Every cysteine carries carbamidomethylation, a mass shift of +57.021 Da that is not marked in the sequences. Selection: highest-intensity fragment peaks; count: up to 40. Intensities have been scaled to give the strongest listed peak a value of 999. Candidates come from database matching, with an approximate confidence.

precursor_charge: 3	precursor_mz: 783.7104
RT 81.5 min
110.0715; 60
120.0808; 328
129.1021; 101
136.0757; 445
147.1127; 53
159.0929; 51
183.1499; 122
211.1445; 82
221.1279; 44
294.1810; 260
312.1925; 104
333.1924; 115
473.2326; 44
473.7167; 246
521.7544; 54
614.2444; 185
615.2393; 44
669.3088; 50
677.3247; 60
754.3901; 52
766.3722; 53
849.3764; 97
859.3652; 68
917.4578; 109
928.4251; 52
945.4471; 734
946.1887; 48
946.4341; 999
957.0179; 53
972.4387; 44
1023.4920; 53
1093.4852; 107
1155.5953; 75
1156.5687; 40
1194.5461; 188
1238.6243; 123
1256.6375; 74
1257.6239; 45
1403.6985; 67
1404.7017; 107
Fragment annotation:
- 147.1127: y1 +K
- 333.1924: y2 +W
- 677.3247: y6
- 849.3764: y8 +GD
- 946.4341: y9 +P
- 473.7167: y9^2
- 1093.4852: y10 +F
- 1194.5461: y11 +T
- 1404.7017: y13 +PI
- 1023.4920: y18^2
- 669.3088: b5
- 945.4471: b7 +LY
- 473.2326: b7^2
- 521.7544: b8^2 +P
- 1155.5953: b9 +I
- 1256.6375: b10 +T
- 1403.6985: b11 +F
- 129.1021: y1-18
- 928.4251: b7-17
- 1238.6243: b10-18
- 917.4578: a7
- 183.1499: int(PI-28)
- 211.1445: int(PI)
- 294.1810: int(PIT-18)
- 312.1925: int(PIT)
- 120.0808: Imm-F
- 136.0757: Imm-Y
- 159.0929: Imm-W
Best match: RFDYSLYPITFPGDSAADWK (99%)
Formula: C111H153N25O32 | Theoretical neutral mass: 2348.1113 Da | Precursor mass error: -0.8 ppm | Source protein: Glucoside xylosyltransferase 1 (Gxylt1, Q3UHH8) | Protein's organism: Mus musculus | Observed mass: 2348.109 Da | Order not shown by the fragments: R1-F2, D3-S5, L6-Y7, G13-D14, S15-D18

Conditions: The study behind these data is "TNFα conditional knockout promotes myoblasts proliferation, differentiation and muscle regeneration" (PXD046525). Species sampled: Mus musculus. Recorded for this sample: material: primary myoblasts; genotype: floxed control (Tnf flox); time: 2 days differentiation; extract: cytoplasmic protein fraction. Cleavage enzyme: trypsin. Setup: Orbitrap Exploris 480, HCD.